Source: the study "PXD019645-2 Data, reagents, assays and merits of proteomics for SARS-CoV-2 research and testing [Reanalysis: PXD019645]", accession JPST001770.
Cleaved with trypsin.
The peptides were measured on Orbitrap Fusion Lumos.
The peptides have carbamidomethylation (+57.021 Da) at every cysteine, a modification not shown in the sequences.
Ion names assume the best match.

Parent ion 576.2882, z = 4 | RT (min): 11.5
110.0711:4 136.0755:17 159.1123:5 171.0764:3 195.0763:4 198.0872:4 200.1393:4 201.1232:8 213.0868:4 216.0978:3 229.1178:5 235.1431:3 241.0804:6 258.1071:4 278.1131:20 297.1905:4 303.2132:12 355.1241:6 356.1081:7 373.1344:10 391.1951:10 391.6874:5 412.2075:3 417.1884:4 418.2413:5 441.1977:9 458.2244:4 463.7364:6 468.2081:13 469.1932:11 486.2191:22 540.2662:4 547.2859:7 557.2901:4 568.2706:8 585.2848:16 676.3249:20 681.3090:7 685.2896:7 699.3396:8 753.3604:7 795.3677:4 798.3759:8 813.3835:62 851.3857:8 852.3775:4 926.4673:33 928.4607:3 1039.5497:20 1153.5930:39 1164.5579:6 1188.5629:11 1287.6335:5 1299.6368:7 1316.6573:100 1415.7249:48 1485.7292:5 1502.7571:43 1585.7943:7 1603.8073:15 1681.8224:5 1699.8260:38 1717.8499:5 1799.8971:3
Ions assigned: 110.0711 Imm-H, 136.0755 Imm-Y, 198.0872 internal-NT-H2O, 201.1232 internal-DL-CO, 216.0978 internal-NT, 229.1178 internal-DL, 241.0804 b2-NH3, 258.1071 b2, 278.1131 internal-YN, 303.2132 y2, 355.1241 b3-H2O, 356.1081 b3-NH3, 373.1344 b3, 391.1951 internal-YNI, 418.2413 y3, 458.2244 a4, 463.7364 y7(2+), 468.2081 b4-H2O, 469.1932 b4-NH3, 486.2191 b4, 547.2859 y4, 557.2901 a5, 585.2848 b5, 676.3249 y5, 795.3677 y6-H2O, 813.3835 y6, 926.4673 y7, 1039.5497 y8, 1153.5930 y9, 1299.6368 y10-NH3, 1316.6573 y10, 1415.7249 y11, 1485.7292 y12-NH3, 1502.7571 y12, 1585.7943 y13-H2O, 1603.8073 y13, 1699.8260 y14-H2O, 1717.8499 y14, 1799.8971 y15-NH3
Proposed peptide: QEDLVNTSVYNILHEEDRK, probability 99%
Modified residues: none
Error: -0.0 ppm
Bonds covered: 16 of 18
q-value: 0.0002
Precursor neutral mass: 2301.124 Da